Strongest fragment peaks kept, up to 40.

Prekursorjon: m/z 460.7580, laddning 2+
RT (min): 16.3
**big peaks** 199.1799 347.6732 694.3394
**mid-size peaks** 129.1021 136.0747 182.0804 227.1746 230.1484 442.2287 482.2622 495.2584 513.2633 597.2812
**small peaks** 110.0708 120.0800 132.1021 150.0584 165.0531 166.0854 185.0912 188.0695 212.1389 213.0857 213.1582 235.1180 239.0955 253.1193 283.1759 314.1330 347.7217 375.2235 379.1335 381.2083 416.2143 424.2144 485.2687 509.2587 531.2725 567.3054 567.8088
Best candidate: LLPDTKAY
Posterior probability: 0.99
Formula: C43H69N9O13
Error: -0.0 ppm
Intensity explained: 74%
Cleavages seen: 6 of 7
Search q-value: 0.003
Source protein: Endoplasmin (HSP90B1, P14625)
Residues: 728-735
Neutral mass: 919.501 Da
Peak assignments:
182.0804: y1
253.1193: y2
381.2083: y3
482.2622: y4
597.2812: y5
694.3394: y6
347.6732: y6++
227.1746: b2
199.1799: a2
185.0912: int PD-CO
212.1389: int TK-H2O
213.0857: int PD
230.1484: int TK
314.1330: int PDT
416.2143: int DTKA
442.2287: int PDTK
513.2633: int PDTKA
136.0747: imm. Y

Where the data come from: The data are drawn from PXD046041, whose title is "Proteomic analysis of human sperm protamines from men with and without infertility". The specimen is from Homo sapiens. The sample: material: sperm; extract: acid-extracted protamines, gel bands of protamine 1 and 2. The peptides come from proteins digested with chymotrypsin. MS/MS acquired on Orbitrap Fusion Lumos.